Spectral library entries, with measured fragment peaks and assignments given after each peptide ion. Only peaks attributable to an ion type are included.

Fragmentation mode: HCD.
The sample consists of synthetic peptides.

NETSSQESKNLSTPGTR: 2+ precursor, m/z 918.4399
175.118   27 y1+,
216.098   27 a2+,
226.082   12 b2-H2O+,
240.098   14 int. QE-H2O,
244.092   48 b2+,
258.107   13 int. QE,
327.130   22 b3-H2O+,
328.115   21 b3-NH3+,
345.140   26 b3+,
413.213   25 y4-NH3+,
414.163   18 b4-H2O+,
430.242   100 y4+,
501.192   15 b5-H2O+,
531.289   35 y5+,
618.320   60 y6+,
650.336   11 y12-H2O++,
650.837   12 y12-NH3++,
731.404   32 y7+,
737.858   9 y14-NH3++,
746.367   18 y14++,
776.309   10 b7+,
796.894   29 y15++,
845.448   67 y8+,
909.423   12 precursor-H2O++,
909.925   45 precursor-NH3++,
973.532   31 y9+,
1060.571   69 y10+,
1171.605   11 y11-H2O+,
1189.609   47 y11+,
1317.680   28 y12+,
1404.710   29 y13+,
1491.724   31 y14+
Confidence: 99%